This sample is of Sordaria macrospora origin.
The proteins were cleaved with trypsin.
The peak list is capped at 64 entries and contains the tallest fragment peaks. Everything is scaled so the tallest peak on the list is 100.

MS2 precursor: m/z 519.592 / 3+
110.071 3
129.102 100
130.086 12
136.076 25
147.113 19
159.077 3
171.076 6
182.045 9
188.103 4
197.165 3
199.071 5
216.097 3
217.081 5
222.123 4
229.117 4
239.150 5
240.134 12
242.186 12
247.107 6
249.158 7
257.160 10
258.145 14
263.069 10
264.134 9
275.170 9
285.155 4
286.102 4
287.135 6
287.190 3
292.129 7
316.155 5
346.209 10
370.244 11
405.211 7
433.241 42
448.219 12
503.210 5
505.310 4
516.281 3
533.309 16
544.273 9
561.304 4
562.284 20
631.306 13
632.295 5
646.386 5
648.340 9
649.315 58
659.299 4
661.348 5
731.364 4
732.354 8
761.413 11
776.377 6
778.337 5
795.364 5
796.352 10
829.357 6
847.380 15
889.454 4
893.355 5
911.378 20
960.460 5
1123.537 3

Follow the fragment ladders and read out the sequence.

The precursor's neutral mass is 1555.754 Da, given m/z 519.592 and charge 3+.

y series, reading in from the C-terminus, initial value water plus a proton (19.018):
y1 147.113: +128.095 = K
y2 275.170: +128.057 = Q
y3 346.209: +71.039 = A
y4 433.241: +87.032 = S
y5 562.284: +129.043 = E
y6 649.315: +87.031 = S
y7 796.352: +147.037 = M(+15.99)
y8 911.378: +115.026 = D
Going from the last y ion to the whole peptide (MH+): 645.38 = a gap, left open

The b series goes from the N-terminus, and its starting value is a proton (1.007):
b2 242.186: +241.179 = a gap that fits K + L/I (order open)
b3 370.244: +128.058 = Q
b4 533.309: +163.065 = Y
b5 646.386: +113.077 = L/I
b6 761.413: +115.027 = D

These singly charged ions give only part of the sequence: (241.179 Da)QYLDM[+15.9949]SESAQK. Each L may be isoleucine.

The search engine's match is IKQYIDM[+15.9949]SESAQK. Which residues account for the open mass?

The gap of 241.179 is IK, calculated 241.179.
Calculated mass 1555.755 Da; observed 1555.754 Da.

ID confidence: 0.99
Fragment assignments: 147.11: y1; 275.17: y2; 346.21: y3; 433.24: y4; 562.28: y5; 649.32: y6; 796.35: y7; 911.38: y8; 242.19: b2; 370.24: b3; 533.31: b4; 646.39: b5; 761.41: b6; 129.10: y1-H2O; 130.09: y1-NH3; 257.16: y2-H2O; 258.15: y2-NH3; 544.27: y5-H2O; 631.31: y6-H2O; 632.30: y6-NH3; 316.16: y6-H2O(2+); 732.35: y7-CH4SO; 778.34: y7-H2O; 847.38: y8-CH4SO; 960.46: y9-CH4SO; 516.28: b4-NH3; 505.31: a4; 159.08: int. SA; 199.07: int. SE-H2O; 217.08: int. SE; 229.12: int. ID; 263.07: int. DM[+15.9949]; 264.13: int. QY-CO; 287.14: int. SAQ; 292.13: int. QY; 405.21: int. QYI; 136.08: Imm-Y